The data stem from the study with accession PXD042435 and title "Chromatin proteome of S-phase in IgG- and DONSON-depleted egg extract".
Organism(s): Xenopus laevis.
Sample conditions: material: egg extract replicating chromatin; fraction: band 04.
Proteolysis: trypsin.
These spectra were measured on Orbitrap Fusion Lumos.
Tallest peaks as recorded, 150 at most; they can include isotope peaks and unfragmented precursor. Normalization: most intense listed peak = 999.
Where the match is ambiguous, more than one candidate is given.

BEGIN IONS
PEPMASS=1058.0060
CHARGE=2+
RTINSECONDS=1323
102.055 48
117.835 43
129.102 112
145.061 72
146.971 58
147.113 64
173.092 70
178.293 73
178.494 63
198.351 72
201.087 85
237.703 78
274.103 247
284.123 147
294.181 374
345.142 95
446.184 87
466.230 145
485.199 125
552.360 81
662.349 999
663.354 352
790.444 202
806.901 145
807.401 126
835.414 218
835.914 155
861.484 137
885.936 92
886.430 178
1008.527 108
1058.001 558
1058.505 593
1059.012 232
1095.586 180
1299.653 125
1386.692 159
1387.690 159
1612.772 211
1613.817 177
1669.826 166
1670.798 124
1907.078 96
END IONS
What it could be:
#1 SGEATGPESGFSFAKPVGDFK | 0.99
Monoisotopic mass: 2113.9956 Da
Error: +0.8 ppm
Matched intensity: 87%
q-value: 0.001
Protein: Nuclear pore complex protein Nup153 (nup153.S, A0A1L8FSD4)
Protein positions: 962-982
Taxon: Xenopus laevis
Residues whose order the peaks leave open: S1-G2, P7-E8, G10-F11, S12-F13, P16-V17, G18-D19
Marked peaks: 662.349 is y6+, 1058.505 is parent++ isotope, 1058.001 is parent++, 294.181 is y2+, 663.354 is y6+ isotope, 274.103 is b3+, 1059.012 is parent++ 2nd isotope, 835.414 is y16++, 1612.772 is y15+, 790.444 is y7+, 1095.586 is y10+, 886.430 is y17++ isotope, 1669.826 is y16+, 1386.692 is y13+, 1387.690 is y13+ isotope, 835.914 is y16++ isotope, 284.123 is internal-GPE, 466.230 is y4+, 806.901 is y15++, 861.484 is y8+, 807.401 is y15++ isotope, 1299.653 is y12+, 485.199 is b6-H2O+, 129.102 is y1-H2O+, 345.142 is b4+, 885.936 is y17++, 446.184 is b5+, 201.087 is internal-EA, 145.061 is b2+, 173.092 is internal-AT, 147.113 is y1+, 102.055 is imm E